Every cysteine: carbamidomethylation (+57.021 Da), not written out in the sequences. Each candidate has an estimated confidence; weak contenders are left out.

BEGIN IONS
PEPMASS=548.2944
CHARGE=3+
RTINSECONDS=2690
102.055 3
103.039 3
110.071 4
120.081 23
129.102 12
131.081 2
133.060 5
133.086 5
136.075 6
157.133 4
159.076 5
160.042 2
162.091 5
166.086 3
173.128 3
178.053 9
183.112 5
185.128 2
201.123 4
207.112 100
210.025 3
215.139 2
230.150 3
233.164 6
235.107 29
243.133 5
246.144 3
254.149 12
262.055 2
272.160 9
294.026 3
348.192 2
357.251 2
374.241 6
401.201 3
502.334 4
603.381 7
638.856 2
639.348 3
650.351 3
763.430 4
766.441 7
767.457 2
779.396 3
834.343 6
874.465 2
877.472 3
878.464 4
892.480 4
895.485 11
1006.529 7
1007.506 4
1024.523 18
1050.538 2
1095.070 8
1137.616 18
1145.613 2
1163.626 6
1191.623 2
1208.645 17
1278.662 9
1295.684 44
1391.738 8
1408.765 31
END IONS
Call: SFLSALEEYTKKLN [99%]
Chemical formula: C75H119N17O24 | Backbone bonds with an ion: 12 of 13 | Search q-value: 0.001 | Taxon: Homo sapiens | Measured neutral mass: 1641.861 Da | Residues the ladder does not order: S1-F2
Peak identities:
102.06 → Imm-E
120.08 → Imm-F
131.08 → internal SA-28
133.06 → y1
136.08 → Imm-Y
157.13 → internal AL-28
159.08 → internal SA
173.13 → internal LS-28
183.11 → internal LS-18
185.13 → internal AL
201.12 → internal LS
207.11 → a2
215.14 → internal LE-28
230.15 → internal TK
235.11 → b2
243.13 → internal LE
246.14 → y2
254.15 → internal LSA-18
272.16 → internal LSA
348.19 → b3
374.24 → y3
401.20 → internal SALE
502.33 → y4
603.38 → y5
639.35 → y11-18^2
766.44 → y6
877.47 → y7-18
878.46 → y7-17
895.49 → y7
1006.53 → y8-18
1007.51 → y8-17
1024.52 → y8
1137.62 → y9
1191.62 → y10-17
1208.65 → y10
1278.66 → y11-17
1295.68 → y11
1391.74 → y12-17
1408.77 → y12

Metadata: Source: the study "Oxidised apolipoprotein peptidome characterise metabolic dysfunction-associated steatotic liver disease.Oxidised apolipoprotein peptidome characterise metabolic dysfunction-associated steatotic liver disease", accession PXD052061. The sample analysed here came from Homo sapiens. Sample preparation did not include digestion with a protease. Instrument: Q Exactive.